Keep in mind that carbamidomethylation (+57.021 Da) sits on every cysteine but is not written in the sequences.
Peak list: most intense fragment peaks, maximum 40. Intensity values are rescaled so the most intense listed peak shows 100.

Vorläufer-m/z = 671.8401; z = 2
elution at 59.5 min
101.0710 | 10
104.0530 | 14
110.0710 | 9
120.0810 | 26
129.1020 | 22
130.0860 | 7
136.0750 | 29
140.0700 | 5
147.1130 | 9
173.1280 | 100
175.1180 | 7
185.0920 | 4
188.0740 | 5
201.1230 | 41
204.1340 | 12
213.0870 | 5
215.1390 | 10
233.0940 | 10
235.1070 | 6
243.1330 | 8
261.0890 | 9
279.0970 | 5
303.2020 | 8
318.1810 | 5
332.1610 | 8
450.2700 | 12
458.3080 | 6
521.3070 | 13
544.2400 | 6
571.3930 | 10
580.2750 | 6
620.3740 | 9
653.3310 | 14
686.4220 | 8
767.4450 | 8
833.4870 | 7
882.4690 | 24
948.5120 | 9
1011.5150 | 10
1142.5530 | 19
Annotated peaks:
imm M 104.0530
imm F 120.0810
y1-H2O 129.1020
y1-NH3 130.0860
y1 147.1130
a2 173.1280
b2 201.1230
y2 204.1340
internal ME-CO 233.0940
internal ME 261.0890
y3 303.2020
internal FVA 318.1810
b3 332.1610
y4 450.2700
y5 521.3070
y6 620.3740
y7 767.4450
y8 882.4690
y9 1011.5150
y10 1142.5530
Proposed peptide: TVMEN(deam)FVAFVGK
Confidence in the match: almost certain, 99%
Formula: C62H95N13O18S; Calculated monoisotopic mass: 1341.6639 Da; Share of listed intensity explained: 68%; Cleavages seen: 10 of 11; Order not fixed by the main ion series: T1-V2

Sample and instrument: Proteins were cut into peptides with trypsin. Spectra from Q Exactive HF-X.